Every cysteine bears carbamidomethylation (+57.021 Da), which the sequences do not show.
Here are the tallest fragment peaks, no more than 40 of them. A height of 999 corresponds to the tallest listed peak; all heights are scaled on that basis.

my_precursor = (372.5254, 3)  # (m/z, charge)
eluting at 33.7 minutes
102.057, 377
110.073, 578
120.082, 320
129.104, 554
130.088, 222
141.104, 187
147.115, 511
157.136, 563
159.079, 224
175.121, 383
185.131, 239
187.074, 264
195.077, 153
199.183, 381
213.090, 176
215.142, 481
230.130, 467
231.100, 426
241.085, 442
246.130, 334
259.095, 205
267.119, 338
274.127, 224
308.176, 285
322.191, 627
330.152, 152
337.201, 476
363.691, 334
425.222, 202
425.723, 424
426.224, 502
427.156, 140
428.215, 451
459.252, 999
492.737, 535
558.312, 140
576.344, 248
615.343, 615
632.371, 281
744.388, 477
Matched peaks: {"102.057": "Imm-E", "110.073": "Imm-H", "120.082": "Imm-F", "159.079": "int EG-CO", "175.121": "y1", "187.074": "int EG", "215.142": "a2", "230.130": "y3++", "231.100": "int EE-CO", "241.085": "int EE-H2O", "259.095": "int EE", "308.176": "y5++", "322.191": "y2", "363.691": "y6-H2O++", "428.215": "y7-H2O++", "459.252": "y3", "492.737": "y8-H2O++", "615.343": "y5", "744.388": "y6"}
Sequences that fit:
1. IEEEGVHFR	0.99
Molecular formula: C49H74N14O16; Calculated mass: 1114.5407 Da; Mass error: +12.2 ppm; Bonds covered: 5 of 8; Precursor neutral mass: 1114.554 Da; Order taken from the database: I1-E3, G5-V6

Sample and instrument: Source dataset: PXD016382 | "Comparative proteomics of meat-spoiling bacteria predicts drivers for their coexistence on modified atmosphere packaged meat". The sample: material: bacterial cells; medium: meat simulation medium; time: exponential growth phase. The peptides come from proteins digested with trypsin. Instrument and fragmentation method: Q Exactive HF-X, HCD.